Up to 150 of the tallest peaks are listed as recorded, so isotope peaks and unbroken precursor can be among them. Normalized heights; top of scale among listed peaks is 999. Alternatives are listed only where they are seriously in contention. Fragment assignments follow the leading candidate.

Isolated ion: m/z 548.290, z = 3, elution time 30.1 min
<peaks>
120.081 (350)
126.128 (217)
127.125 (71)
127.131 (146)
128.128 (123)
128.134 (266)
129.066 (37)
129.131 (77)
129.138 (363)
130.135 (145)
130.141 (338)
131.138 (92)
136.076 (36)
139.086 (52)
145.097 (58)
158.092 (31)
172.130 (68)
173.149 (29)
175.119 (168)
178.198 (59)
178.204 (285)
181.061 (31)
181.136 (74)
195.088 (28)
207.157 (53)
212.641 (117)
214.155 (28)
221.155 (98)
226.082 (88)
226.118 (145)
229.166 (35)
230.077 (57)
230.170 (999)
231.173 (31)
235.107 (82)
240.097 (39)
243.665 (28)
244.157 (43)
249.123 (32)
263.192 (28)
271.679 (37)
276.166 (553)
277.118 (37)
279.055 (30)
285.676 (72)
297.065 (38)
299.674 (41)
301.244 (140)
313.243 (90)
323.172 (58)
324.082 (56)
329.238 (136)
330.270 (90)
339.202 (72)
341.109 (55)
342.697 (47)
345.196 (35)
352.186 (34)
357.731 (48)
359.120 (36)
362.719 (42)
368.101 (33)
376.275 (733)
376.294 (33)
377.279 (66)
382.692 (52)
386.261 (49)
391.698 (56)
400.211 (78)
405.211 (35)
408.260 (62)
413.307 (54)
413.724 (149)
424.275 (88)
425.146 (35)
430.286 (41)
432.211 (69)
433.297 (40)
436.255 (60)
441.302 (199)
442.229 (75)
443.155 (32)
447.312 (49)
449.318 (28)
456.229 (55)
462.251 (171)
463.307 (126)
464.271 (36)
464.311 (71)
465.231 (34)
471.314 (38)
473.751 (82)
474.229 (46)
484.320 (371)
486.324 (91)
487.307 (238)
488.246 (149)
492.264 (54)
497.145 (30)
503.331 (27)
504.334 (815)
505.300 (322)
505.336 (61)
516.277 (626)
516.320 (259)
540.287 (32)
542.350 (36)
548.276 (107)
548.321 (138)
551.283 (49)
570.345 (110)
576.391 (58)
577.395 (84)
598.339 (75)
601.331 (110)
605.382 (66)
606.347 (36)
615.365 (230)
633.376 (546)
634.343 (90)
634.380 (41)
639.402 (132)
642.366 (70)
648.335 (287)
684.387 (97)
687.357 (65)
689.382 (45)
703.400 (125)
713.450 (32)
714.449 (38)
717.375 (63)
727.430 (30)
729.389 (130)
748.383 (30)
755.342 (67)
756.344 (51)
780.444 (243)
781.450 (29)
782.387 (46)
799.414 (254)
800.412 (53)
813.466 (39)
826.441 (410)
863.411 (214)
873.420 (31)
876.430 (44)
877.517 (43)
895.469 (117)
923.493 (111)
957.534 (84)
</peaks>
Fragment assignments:
mz,ion
376.275,y1
504.334,y2
633.376,y3
780.444,y4
895.469,y5
505.300,b2
634.343,b3
748.383,b4
863.411,b5
432.211,b5++
486.324,y2-H2O
487.307,y2-NH3
244.157,y2-NH3++
615.365,y3-H2O
441.302,b2-CH4SO
570.345,b3-CH4SO
684.387,b4-CH4SO
799.414,b5-CH4SO
330.270,a1
606.347,a3
341.109,internal-END-H2O
359.120,internal-END
120.081,immonium F
230.170,tag ion
126.128,reporter ion
127.125,reporter ion
127.131,reporter ion
128.128,reporter ion
128.134,reporter ion
129.131,reporter ion
129.138,reporter ion
130.135,reporter ion
130.141,reporter ion
131.138,reporter ion
231.173,tag ion iso1
377.279,y1 iso1
505.336,y2 iso1
634.380,y3 iso1
781.450,y4 iso1
800.412,b5-CH4SO iso1
Likeliest peptide: K[+229.1629]M[+15.9949]ENDFEQK[+229.1629] (strong)
Formula: C65[13C]8H117N15[15N]2O23S
Monoisotopic mass: 1641.8438 Da
Cleavages seen: 7 of 8
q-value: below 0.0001
Protein: Protein diaphanous homolog 1 (Diaph1, O08808)
Residues: 495-503
Taxon: Mus musculus
Residues whose order the peaks leave open: K1-M2

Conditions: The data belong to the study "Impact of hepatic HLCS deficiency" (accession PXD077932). The biological source of the sample is Mus musculus. Experimental condition: run type: fraction series; material: liver; genotype: Hlcs floxed; time: 24 h fasted; tmt mix: eGFP-injected control and iCre-injected Hlcs liver knockout; fraction: 24. Peptides were generated by digestion with trypsin. Acquisition: HCD on Orbitrap Fusion Lumos.